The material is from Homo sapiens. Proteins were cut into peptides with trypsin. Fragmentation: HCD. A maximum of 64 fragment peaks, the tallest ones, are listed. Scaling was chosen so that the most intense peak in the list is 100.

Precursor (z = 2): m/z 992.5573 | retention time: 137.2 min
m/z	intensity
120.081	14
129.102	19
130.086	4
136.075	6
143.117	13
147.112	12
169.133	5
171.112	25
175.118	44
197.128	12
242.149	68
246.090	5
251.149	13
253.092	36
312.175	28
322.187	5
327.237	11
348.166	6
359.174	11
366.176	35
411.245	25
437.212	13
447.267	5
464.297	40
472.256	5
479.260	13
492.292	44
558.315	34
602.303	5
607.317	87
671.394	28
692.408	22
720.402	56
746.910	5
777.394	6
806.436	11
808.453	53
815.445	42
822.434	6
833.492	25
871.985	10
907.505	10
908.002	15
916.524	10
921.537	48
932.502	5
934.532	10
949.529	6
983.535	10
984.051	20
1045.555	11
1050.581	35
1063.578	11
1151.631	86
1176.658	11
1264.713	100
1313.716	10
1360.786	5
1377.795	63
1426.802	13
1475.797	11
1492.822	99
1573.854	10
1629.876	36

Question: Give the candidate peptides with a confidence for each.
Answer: GLALHDILTEIHLFVHR
Reliability: firm, 99%
Competing matches: none close

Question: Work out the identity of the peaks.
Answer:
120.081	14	Imm-F
129.102	19	unassigned
130.086	4	unassigned
136.075	6	unassigned
143.117	13	a2
147.112	12	unassigned
169.133	5	unassigned
171.112	25	b2
175.118	44	y1
197.128	12	unassigned
242.149	68	b3
246.090	5	unassigned
251.149	13	int. LH
253.092	36	int. HD
312.175	28	y2
322.187	5	int. ALH
327.237	11	unassigned
348.166	6	unassigned
359.174	11	unassigned
366.176	35	int. LHD
411.245	25	y3
437.212	13	int. ALHD
447.267	5	unassigned
464.297	40	a5
472.256	5	unassigned
479.260	13	int. LHDI
492.292	44	b5
558.315	34	y4
602.303	5	unassigned
607.317	87	b6
671.394	28	y5
692.408	22	a7
720.402	56	b7
746.910	5	y12^2+
777.394	6	unassigned
806.436	11	y13-18^2+
808.453	53	y6
815.445	42	y13^2+
822.434	6	unassigned
833.492	25	b8
871.985	10	y14^2+
907.505	10	y15^2+
908.002	15	y15^2+ 13C
916.524	10	b9-18
921.537	48	y7
932.502	5	unassigned
934.532	10	b9
949.529	6	unassigned
983.535	10	unassigned
984.051	20	precursor-17^2+
1045.555	11	b10-18
1050.581	35	y8
1063.578	11	b10
1151.631	86	y9
1176.658	11	b11
1264.713	100	y10
1313.716	10	b12
1360.786	5	unassigned
1377.795	63	y11
1426.802	13	b13
1475.797	11	y12-17
1492.822	99	y12
1573.854	10	b14
1629.876	36	y13

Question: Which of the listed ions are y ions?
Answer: y1, y2, y3, y4, y5, y6, y7, y8, y9, y10, y11, y12, y13, y14 and y15.

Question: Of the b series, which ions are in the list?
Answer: b2, b3, b5, b6, b7, b8, b9, b10, b11, b12, b13 and b14.